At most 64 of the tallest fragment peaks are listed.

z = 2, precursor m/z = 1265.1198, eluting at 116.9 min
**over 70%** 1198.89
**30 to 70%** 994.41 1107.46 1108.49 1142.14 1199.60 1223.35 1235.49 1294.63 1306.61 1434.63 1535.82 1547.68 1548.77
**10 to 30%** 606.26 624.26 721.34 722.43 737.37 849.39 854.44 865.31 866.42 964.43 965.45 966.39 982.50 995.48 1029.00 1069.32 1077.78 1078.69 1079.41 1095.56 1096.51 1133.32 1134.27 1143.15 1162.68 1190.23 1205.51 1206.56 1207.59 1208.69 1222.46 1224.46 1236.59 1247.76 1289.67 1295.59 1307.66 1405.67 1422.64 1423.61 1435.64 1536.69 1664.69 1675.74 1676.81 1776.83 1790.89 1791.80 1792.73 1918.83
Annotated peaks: b20^2+ at 1198.89; b10 at 1235.49; b13 at 1547.68; b9 at 1107.46; b8 at 994.41; y11 at 1294.63; y13 at 1535.82; b19^2+ at 1142.14; b13 M+1 at 1548.77; b11 at 1306.61; b12 at 1434.63; y20-H2O^2+ at 1199.60; b9 M+1 at 1108.49; b12 M+1 at 1435.64; b10 M+1 at 1236.59; b15 at 1790.89; y9 at 1095.56; y8-NH3 at 965.45; b11 M+1 at 1307.66; b14 at 1675.74; y10-NH3 at 1206.56; b15 M+1 at 1791.80; y11 M+1 at 1295.59; y13 M+1 at 1536.69; y7 at 854.44; y12 at 1422.64; b14 M+1 at 1676.81; y12-NH3 at 1405.67; y12 M+1 at 1423.61; b6 at 737.37; y9 M+1 at 1096.51; b7 at 865.31; b8 M+1 at 995.48; y14 at 1664.69; y10-NH3 M+1 at 1207.59; y6-H2O at 721.34; a9 at 1079.41; y10-H2O at 1205.51; b5 at 624.26; y8 at 982.50; y8-H2O at 964.43; b5-H2O at 606.26; b16 at 1918.83
Sequence: LHDEEIQELQAQIQDQHVQID
P(correct): 99%
Runners-up: none in contention
Chemical formula: C107H169N31O40
Calculated monoisotopic mass: 2528.2143 Da
Precursor mass error: +4.2 ppm
Bonds covered: 14 of 20
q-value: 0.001
Observed mass: 2528.225 Da
Cleavage: one end was not made by the enzyme
Residues whose order the peaks leave open: L1-E5, H17-Q19

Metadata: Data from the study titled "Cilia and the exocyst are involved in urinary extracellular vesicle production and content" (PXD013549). The specimen is from Canis lupus familiaris. The sample: strain: MDCK; material: extracellular vesicles from conditioned medium; medium: MEM with 5% exosome-depleted FBS; extract: ultracentrifugation pellet, tryptic digest. Peptides were produced with trypsin as the protease. Mass spectrometer: LTQ Orbitrap Elite. Fragments were measured at unit resolution, so match them within 0.5 m/z.